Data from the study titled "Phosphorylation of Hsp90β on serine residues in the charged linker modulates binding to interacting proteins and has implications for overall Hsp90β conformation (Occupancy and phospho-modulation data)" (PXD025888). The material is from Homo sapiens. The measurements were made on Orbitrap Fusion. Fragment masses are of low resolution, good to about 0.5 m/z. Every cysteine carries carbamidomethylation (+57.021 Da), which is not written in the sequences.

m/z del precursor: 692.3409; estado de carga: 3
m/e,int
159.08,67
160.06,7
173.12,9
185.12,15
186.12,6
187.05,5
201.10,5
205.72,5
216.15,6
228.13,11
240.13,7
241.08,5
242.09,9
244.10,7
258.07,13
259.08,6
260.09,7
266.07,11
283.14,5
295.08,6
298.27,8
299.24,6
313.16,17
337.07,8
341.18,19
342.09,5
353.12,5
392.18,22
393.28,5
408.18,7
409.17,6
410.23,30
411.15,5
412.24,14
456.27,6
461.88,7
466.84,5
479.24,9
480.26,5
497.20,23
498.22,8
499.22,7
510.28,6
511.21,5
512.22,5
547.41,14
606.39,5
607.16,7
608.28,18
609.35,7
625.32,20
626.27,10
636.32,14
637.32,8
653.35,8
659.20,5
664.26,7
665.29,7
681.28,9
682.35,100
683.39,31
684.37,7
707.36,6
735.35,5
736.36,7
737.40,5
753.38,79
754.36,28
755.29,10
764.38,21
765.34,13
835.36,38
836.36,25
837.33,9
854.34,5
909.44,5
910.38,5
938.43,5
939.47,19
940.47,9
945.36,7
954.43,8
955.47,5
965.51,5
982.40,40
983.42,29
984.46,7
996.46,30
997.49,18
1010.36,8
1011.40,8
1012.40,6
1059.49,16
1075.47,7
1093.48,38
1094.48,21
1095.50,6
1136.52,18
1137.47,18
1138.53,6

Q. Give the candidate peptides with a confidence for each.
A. GAVEAAHQAFPGWAGQSPGAR[Label:13C(6)15N(4)] 0.98

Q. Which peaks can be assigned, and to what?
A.
* 185.12 = y(1)
* 313.16 = y(3)
* 410.23 = y(4)
* 497.20 = y(5)
* 625.32 = y(6)
* 682.35 = y(7)
* 753.38 = y(8)
* 939.47 = y(9)
* 996.46 = y(10)
* 1093.48 = y(11)
* 547.41 = y(11)++
* 228.13 = b(3)
* 636.32 = b(7)
* 764.38 = b(8)
* 835.36 = b(9)
* 982.40 = b(10)
* 1136.52 = b(12)
* 910.38 = b(19)++
* 392.18 = y(4)-H2O
* 479.24 = y(5)-H2O
* 735.35 = y(8)-H2O
* 608.28 = y(6)-NH3 or a(7)
* 159.08 = imm W
* 411.15 = y(4) isotope
* 498.22 = y(5) isotope
* 626.27 = y(6) isotope
* 683.39 = y(7) isotope
* 754.36 = y(8) isotope
* 765.34 = b(8) isotope
* 836.36 = b(9) isotope
* 940.47 = y(9) isotope
* 983.42 = b(10) isotope
* 997.49 = y(10) isotope
* 1094.48 = y(11) isotope

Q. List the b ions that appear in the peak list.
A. b3, b7, b8, b9, b10, b12 and b19.

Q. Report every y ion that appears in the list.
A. y1, y3, y4, y5, y6, y7, y8, y9, y10 and y11.

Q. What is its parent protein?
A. Aldehyde dehydrogenase family 16 member A1 (ALDH16A1, Q8IZ83), residues 568 to 588.

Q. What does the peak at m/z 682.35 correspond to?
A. m/z 682.35, ion y(7), the last 7 residues (GQSPGAR), charge 1+.